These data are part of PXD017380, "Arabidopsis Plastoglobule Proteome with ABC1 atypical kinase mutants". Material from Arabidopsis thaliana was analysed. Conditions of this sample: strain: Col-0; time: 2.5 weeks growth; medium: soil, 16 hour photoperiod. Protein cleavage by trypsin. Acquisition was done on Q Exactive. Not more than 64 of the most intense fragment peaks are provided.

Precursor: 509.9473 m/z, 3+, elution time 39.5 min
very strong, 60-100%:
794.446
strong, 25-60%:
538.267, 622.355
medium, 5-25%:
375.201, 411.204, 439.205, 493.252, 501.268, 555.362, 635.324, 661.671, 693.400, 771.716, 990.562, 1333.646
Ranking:
* VFGAYPVTATNLFK (confidence 0.90)
Modifications: none
Molecular formula: C74H110N16O19
Error: +4.4 ppm
Explained intensity: 71%
Backbone bonds with an ion: 6 of 13
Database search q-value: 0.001
From protein: Phytyl ester synthase 1, chloroplastic (PES1, Q9ZVN2)
Residues: 501-514
Precursor neutral mass: 1526.820 Da
Residues whose order the peaks leave open: V1-A4, T10-K14
Marked peaks:
y5	622.355
y6	693.400
y7	794.446
y9	990.562
b4	375.201
b5	538.267
b6	635.324